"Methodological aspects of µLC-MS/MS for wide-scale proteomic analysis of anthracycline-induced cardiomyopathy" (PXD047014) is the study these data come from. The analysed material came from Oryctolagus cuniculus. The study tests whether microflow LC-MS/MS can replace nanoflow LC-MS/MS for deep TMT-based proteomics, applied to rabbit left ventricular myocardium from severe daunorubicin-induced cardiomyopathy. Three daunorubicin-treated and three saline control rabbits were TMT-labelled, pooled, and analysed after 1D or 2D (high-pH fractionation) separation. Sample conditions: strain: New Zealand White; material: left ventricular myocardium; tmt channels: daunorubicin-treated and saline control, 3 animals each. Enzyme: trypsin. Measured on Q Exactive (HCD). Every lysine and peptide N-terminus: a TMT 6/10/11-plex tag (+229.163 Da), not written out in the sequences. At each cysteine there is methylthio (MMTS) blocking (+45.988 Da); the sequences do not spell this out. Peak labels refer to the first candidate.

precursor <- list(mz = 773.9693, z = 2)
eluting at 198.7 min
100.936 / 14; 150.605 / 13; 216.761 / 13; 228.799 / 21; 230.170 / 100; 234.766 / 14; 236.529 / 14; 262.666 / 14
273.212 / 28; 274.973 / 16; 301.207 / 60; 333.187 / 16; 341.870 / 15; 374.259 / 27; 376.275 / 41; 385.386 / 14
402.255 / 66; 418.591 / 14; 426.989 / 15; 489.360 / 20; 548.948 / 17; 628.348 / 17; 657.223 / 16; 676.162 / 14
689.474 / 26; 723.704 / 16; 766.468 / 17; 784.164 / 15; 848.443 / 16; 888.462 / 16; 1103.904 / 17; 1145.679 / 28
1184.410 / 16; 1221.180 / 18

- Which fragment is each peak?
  {"376.28": "y1", "489.36": "y2", "689.47": "y4", "1145.68": "y8", "301.21": "b1", "402.26": "b2", "628.35": "b4", "273.21": "a1", "374.26": "a2", "230.17": "tag ion"}

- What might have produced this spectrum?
  ATPEMVSLLK, very strong, 99%

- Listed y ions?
  y1, y2, y4 and y8.